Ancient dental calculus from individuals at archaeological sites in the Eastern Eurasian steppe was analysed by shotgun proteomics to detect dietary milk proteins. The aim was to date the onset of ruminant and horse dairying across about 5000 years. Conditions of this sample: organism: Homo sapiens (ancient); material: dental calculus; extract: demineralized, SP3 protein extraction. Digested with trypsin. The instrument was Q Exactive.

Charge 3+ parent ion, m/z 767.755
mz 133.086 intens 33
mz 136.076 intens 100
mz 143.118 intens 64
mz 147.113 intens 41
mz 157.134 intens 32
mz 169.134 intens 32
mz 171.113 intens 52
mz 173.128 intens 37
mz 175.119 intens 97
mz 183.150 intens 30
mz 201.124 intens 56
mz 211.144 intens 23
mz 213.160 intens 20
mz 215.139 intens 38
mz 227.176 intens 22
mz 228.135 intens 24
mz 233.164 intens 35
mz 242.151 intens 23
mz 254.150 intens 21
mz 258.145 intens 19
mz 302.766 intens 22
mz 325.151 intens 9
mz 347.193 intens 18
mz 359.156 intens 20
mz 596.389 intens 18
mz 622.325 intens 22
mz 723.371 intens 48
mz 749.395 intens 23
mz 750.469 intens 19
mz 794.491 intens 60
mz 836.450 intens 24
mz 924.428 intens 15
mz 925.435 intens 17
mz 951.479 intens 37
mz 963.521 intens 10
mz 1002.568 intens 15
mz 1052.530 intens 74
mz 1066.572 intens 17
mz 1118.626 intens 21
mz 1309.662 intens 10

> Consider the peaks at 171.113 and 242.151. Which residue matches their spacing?
The gap amounts to 71.038; the matching residue is alanine (A) at residue mass 71.037.

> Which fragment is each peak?
y9 1052.530, a2 143.118, b8 794.491, int(SL) 201.124, b2 171.113, y6 723.371, y1 147.113, int(LT) 215.139, y8 951.479, int(SL-CO) 173.128, y7 836.450, b3 242.151, y5 622.325, b12-H2O 1118.626, y2-H2O 258.145, b6 596.389, y3 347.193, y12 1309.662

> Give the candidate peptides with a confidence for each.
GLAVRVPTPTGSLTDLTFQAEK (99%)